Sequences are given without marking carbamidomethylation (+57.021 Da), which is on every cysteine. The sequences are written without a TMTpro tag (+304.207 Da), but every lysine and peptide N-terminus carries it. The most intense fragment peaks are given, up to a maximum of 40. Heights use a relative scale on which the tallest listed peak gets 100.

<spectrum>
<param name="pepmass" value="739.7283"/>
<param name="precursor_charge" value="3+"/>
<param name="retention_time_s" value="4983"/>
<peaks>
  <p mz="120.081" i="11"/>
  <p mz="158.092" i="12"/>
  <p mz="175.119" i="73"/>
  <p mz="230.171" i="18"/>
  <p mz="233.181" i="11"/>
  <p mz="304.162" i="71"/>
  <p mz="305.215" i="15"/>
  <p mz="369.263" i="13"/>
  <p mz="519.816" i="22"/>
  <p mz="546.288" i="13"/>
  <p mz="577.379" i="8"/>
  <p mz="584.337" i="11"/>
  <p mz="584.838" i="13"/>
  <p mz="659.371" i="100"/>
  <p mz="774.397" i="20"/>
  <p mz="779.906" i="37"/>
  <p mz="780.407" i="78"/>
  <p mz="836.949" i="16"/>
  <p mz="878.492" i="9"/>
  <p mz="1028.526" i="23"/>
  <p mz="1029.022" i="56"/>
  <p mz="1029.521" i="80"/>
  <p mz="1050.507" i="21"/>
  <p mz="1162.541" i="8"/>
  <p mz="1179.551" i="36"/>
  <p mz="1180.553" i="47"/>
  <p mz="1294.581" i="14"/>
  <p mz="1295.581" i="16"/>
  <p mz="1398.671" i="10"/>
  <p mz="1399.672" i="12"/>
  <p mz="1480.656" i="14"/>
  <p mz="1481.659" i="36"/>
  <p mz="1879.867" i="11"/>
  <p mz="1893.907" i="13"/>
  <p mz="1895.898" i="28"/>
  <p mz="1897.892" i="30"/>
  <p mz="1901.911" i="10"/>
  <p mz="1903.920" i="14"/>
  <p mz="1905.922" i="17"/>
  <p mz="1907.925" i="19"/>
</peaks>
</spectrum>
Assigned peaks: 175.119 = y1, 304.162 = y2, 546.288 = y4, 659.371 = y5, 774.397 = y6, 1050.507 = y8, 1179.551 = y9, 1294.581 = y10, 1480.656 = y11, 369.263 = b1++, 519.816 = b3++, 584.337 = b4++, 779.906 = b7++, 158.092 = y1-NH3, 120.081 = immonium F, 305.215 = cleaved tag, 584.838 = b4++ M+1, 1180.553 = y9 M+1, 1295.581 = y10 M+1
Sequences that fit: {"KWDEFEDILEER": "99%"}
Modifications: only the fixed ones
Calculated mass: 2216.1610 Da
Precursor mass error: +0.9 ppm
Bonds covered: 9 of 11
From protein: Dihydroxyacetone phosphate acyltransferase (GNPAT, O15228)
Position in protein: 31-42
Order not shown by the fragments: F5-E6, L9-E10

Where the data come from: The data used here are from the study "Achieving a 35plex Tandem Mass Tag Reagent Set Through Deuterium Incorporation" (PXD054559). The sample under study is from Homo sapiens. Recorded for this sample: material: cells. Proteolytic enzyme: trypsin. For these spectra the fragmentation method was HCD.